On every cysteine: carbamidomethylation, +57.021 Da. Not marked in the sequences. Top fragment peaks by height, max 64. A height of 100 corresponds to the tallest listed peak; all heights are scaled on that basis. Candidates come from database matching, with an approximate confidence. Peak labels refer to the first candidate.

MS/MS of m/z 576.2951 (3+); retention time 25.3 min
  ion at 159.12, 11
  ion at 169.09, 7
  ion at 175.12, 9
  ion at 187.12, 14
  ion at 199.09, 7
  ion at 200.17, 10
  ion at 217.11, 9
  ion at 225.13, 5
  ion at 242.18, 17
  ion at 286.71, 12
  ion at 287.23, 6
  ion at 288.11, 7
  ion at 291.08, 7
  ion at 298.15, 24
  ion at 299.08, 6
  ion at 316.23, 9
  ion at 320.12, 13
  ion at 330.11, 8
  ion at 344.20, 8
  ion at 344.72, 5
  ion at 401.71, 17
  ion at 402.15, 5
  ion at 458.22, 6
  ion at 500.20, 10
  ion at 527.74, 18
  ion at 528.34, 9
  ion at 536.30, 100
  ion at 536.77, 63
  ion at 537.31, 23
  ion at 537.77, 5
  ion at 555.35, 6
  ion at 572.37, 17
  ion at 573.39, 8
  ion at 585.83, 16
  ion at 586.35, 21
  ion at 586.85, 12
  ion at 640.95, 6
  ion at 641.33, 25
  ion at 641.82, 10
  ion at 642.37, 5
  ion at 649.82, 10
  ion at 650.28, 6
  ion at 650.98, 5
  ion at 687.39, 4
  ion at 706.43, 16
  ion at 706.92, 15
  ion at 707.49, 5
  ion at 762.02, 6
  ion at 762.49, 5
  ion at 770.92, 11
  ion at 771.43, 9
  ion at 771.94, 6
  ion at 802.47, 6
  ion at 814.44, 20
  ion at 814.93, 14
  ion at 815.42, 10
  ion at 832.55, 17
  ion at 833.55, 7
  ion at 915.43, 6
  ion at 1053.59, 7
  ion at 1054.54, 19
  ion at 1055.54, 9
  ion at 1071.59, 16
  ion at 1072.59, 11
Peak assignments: 175.12 = y1 +R, 572.37 = y4 +QRL, 286.71 = y4^2, 687.39 = y5 +D, 344.20 = y5^2, 802.47 = y6 +D, 401.71 = y6^2, 1071.59 = y9 +PGD, 536.30 = y9^2, 585.83 = y10^2 +V, 649.82 = y11^2 +Q, 706.43 = y12^2 +L, 770.92 = y13^2 +E, 814.44 = y14^2 +S, 187.12 = b2 +VS, 316.23 = b3 +E, 555.35 = y4-NH3, 1053.59 = y9-H2O, 1054.54 = y9-NH3, 640.95 = y11-H2O^2, 762.02 = y13-H2O^2, 169.09 = b2-H2O, 298.15 = b3-H2O, 159.12 = a2, 573.39 = y4+i, 1055.54 = y9-NH3+i, 1072.59 = y9+i
Interpretation: VSELQVPGDDDQRLR [confident, 99%]
Modifications: none | Monoisotopic mass: 1725.8646 Da | Error: -0.6 ppm | Protein's organism: Chlamydomonas reinhardtii | Measured neutral mass: 1725.863 Da

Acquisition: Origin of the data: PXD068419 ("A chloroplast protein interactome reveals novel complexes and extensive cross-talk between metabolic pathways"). The specimen is from Chlamydomonas reinhardtii. The sample: material: cells; genotype: expressing Venus-3xFLAG-tagged chloroplast protein; treatment: anti-FLAG affinity purification; medium: TP medium, air bubbling, 150 umol photons m-2 s-1 light; extract: FLAG pull-down eluate, in-gel tryptic digest. Digestion: trypsin. Data acquired on Orbitrap Fusion Lumos. The fragment scans are low resolution (about ±0.5 m/z).